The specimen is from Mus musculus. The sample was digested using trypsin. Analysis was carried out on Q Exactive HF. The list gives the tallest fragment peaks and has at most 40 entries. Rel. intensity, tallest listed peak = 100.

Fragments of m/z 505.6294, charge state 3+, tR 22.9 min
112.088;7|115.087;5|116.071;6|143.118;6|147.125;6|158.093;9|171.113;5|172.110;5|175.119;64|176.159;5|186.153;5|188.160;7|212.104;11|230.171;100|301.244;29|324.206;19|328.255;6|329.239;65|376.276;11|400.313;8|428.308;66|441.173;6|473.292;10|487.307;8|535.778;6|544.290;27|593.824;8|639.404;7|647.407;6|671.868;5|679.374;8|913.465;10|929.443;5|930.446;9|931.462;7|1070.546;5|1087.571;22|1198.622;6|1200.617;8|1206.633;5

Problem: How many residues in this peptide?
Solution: 9 residues long.

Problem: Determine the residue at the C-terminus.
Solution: R, that is, arginine.

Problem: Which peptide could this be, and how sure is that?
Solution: [+229.1629]-VVPNNDK[+229.1629]DR (high)

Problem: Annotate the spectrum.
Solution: 112.088 immonium R-NH3, 158.093 y1-NH3, 175.119 y1, 212.104 int. PN, 230.171 intact tag, 301.244 a1, 324.206 y3²⁺, 329.239 b1, 400.313 a2, 428.308 b2, 441.173 int. PNND, 473.292 int. DK[+229.1629], 535.778 y7-NH3²⁺, 544.290 y7²⁺, 593.824 y8²⁺, 639.404 b4, 647.407 y3, 913.465 int. PNNDK[+229.1629]D, 1070.546 y7-NH3, 1087.571 y7

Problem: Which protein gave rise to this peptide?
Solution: Filamin-C (Flnc, Q8VHX6), residues 327 to 335.

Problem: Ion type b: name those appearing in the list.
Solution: b1, b2 and b4.

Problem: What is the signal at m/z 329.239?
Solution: m/z 329.239 corresponds to b1, i.e. the first residue (V), charge 1+.

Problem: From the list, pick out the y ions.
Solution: y1, y3, y7 and y8.